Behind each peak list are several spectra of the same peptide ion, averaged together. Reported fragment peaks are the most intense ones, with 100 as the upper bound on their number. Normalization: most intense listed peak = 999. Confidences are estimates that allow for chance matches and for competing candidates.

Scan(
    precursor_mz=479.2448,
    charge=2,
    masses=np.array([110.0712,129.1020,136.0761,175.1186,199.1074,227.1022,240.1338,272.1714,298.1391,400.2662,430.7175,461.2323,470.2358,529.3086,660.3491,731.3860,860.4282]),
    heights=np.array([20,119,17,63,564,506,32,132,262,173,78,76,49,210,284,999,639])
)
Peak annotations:
ion	m/z
y1	175.1186
y2	272.1714
y3	400.2662
y4	529.3086
y5	660.3491
y6	731.3860
y7	860.4282
y7 2+	430.7175
b2	227.1022
b3	298.1391
a2	199.1074
p-H2O 2+	470.2358
Best candidate: PEAMEKPR (99%)
Theoretical neutral mass: 956.4750 Da
Explained intensity: 94%
Backbone bonds with an ion: 7 of 7
Residues whose order the peaks leave open: none

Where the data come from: Derived from Escherichia coli. How were the ions fragmented? By HCD.